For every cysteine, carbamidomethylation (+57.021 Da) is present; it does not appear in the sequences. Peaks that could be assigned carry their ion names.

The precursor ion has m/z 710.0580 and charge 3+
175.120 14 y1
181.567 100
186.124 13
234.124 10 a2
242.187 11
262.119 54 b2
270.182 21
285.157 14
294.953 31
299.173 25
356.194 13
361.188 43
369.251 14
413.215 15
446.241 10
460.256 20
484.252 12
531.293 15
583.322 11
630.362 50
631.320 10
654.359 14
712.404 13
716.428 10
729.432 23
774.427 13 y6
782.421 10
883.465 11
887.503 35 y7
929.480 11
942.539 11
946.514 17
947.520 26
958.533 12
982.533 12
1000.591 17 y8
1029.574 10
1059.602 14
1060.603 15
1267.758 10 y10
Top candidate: NFK[Acetyl]DVNTPK[Acetyl]LINVWSIR (low)

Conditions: Sample species: Saccharomyces cerevisiae. Sample details: material: cells; medium: medium lacking leucine and uracil. Digested with trypsin. The mass spectrometer used was Orbitrap Eclipse, with HCD as the fragmentation method.